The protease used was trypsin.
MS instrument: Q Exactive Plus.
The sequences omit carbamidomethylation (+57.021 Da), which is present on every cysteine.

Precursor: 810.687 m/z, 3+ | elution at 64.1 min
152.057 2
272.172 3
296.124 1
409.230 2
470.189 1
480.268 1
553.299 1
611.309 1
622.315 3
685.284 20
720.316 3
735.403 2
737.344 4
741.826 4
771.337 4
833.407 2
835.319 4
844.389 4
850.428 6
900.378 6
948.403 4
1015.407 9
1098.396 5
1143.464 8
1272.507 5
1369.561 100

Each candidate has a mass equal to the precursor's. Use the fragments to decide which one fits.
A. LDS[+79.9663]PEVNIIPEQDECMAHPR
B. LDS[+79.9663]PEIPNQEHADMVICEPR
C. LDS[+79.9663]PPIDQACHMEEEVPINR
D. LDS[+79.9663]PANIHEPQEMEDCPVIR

The answer is A. Matched ions (b and y): 14 for A, 2 for B, 0 for C and 0 for D.

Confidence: 99%
Assigned peaks: y2 at 272.172, y3 at 409.230, int. PEQD at 470.189, y4 at 480.268, int. PEVNI at 553.299, y5 at 611.309, y11++ at 685.284, b7-H3PO4 at 737.344, y12++ at 741.826, y6 at 771.337, b7 at 835.319, b8-H3PO4 at 850.428, y7 at 900.378, b8 at 948.403, y8 at 1015.407, y9 at 1143.464, y10 at 1272.507, y11 at 1369.561